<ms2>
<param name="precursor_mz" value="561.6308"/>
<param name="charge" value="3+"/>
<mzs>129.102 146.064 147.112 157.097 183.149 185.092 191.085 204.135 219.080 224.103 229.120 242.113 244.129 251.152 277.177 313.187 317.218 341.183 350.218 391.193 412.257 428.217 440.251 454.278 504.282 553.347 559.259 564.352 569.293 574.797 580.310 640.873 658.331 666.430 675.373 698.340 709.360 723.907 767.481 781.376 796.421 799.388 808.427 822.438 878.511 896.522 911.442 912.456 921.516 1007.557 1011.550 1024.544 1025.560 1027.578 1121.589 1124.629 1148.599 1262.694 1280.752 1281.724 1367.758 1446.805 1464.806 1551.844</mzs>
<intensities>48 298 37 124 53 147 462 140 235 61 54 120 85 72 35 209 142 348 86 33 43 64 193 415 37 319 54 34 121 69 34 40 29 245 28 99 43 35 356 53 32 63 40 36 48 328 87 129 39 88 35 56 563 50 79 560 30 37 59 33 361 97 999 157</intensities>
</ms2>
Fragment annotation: 129.102 (y1-H2O); 147.112 (y1); 157.097 (internal GV); 185.092 (internal SP); 191.085 (a2); 204.135 (y2); 219.080 (b2); 224.103 (internal PSG-H2O); 229.120 (internal VE); 242.113 (internal PSG); 244.129 (internal SGV); 251.152 (internal HI); 277.177 (y5^2); 317.218 (y3); 341.183 (internal PSGV); 350.218 (internal LVH); 440.251 (y8-NH3^2); 454.278 (y4); 504.282 (y9-H2O^2); 553.347 (y5); 559.259 (b6); 569.293 (internal PSGVVE); 640.873 (y12^2); 658.331 (b7); 666.430 (y6); 675.373 (y13-H2O^2); 723.907 (y14-H2O^2); 767.481 (y7); 878.511 (y8-H2O); 896.522 (y8); 1007.557 (y9-H2O); 1025.560 (y9); 1124.629 (y10); 1367.758 (y13); 1446.805 (y14-H2O); 1464.806 (y14); 1551.844 (y15)
Best candidate: MSPSGVVEETLVHIGK
Estimated probability: 0.99
Modifications: none; Calculated mass: 1681.8709 Da; Error: -0.2 ppm; Matched intensity: 80%; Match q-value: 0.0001; Neutral mass: 1681.871 Da; Stretches of unproven order: G5-V6

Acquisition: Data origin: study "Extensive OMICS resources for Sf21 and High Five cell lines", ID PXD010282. Species in the dataset: Spodoptera frugiperda and Trichoplusia ni. Experimental condition: strain: High Five; material: cells; extract: tryptic peptides, high pH reversed-phase prefractionated; method: MaxQuant Andromeda peak list, HCD FTMS. The peptides result from digestion with trypsin. Processing: isotope clusters collapsed and converted to charge 1; other peaks left as measured.